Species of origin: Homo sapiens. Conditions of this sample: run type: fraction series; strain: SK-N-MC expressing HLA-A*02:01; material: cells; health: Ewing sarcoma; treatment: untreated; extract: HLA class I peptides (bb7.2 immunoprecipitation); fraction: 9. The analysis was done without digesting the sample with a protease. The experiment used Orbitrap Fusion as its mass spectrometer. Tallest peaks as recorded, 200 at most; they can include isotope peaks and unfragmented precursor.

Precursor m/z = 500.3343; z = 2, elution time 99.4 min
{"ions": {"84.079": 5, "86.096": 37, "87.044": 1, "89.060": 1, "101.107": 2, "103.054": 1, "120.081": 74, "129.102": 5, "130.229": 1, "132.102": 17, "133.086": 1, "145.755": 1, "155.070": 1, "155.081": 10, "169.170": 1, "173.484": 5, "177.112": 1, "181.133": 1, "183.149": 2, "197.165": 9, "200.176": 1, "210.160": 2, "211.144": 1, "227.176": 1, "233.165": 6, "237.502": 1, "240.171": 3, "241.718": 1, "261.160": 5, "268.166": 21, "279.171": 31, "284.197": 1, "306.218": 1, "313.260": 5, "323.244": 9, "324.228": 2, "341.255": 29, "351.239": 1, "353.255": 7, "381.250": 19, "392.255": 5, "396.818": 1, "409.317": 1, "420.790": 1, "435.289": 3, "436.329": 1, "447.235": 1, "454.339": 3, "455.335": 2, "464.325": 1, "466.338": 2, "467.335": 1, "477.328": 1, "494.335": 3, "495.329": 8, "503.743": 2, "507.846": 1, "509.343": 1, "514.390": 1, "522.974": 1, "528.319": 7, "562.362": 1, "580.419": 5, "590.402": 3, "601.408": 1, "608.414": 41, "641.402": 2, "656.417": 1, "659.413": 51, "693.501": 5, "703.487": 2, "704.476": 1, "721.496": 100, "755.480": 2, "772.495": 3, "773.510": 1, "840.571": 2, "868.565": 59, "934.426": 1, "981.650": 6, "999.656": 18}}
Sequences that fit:
1. KVLPGILFL	0.99
Formula: C51H86N10O10
Monoisotopic mass: 998.6528 Da
Protein match: Interleukin-27 receptor subunit alpha (IL27RA, Q6UWB1)
Location: 516-524
Organism: Homo sapiens
Explained peaks: 132.102 [y1] | 279.171 [y2] | 392.255 [y3] | 562.362 [y5] | 659.413 [y6] | 772.495 [y7] | 341.255 [b3] | 495.329 [b5] | 608.414 [b6] | 721.496 [b7] | 868.565 [b8] | 261.160 [y2-H2O] | 210.160 [b2-H2O] | 211.144 [b2-NH3] | 323.244 [b3-H2O] | 324.228 [b3-NH3] | 590.402 [b6-H2O] | 703.487 [b7-H2O] | 704.476 [b7-NH3] | 101.107 [a1] | 200.176 [a2] | 313.260 [a3] | 467.335 [a5] | 580.419 [a6] | 693.501 [a7] | 840.571 [a8] | 999.656 [precursor] | 155.081 [int PG] | 227.176 [int IL] | 268.166 [int LPG] | 284.197 [int GIL] | 381.250 [int LPGI] | 528.319 [int PGILF] | 86.096 [L/I immonium] | 120.081 [F immonium]